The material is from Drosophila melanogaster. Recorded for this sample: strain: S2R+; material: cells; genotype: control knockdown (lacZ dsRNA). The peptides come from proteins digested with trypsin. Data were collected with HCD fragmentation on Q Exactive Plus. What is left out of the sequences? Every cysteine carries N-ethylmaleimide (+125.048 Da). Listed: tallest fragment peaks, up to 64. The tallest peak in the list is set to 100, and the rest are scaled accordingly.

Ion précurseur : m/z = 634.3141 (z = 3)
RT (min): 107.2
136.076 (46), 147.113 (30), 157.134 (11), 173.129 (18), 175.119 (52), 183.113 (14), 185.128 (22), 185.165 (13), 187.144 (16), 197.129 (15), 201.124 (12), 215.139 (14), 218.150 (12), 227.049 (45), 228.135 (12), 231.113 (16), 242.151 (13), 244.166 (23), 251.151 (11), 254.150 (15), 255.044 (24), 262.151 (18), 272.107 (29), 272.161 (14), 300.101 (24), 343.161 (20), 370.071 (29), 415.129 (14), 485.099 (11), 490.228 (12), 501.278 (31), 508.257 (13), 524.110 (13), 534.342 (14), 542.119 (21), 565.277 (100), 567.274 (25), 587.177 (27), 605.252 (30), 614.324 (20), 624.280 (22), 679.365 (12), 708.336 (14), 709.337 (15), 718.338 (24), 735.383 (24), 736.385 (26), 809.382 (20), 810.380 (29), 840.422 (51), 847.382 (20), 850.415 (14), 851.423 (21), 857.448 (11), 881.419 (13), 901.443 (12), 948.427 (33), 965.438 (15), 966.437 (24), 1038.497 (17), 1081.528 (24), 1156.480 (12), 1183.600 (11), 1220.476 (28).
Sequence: RIEQSPELTELDDEAR
Assignment confidence: 0.99
PTMs: none | Molecular formula: C78H129N23O32 | Monoisotopic mass: 1899.9174 Da | Error: +1.6 ppm | Explained intensity: 18% | Cleavages seen: 8 of 15 | Source protein: WASH complex subunit homolog 5 (Strump, Q9VUY8) | Protein positions: 69-84 | Protein's organism: Drosophila melanogaster
Peak annotations:
  175.119 y1
  490.228 y4
  605.252 y5
  614.324 b5
  718.338 y6
  840.422 b7
  847.382 y7
  948.427 y8
  1183.600 b10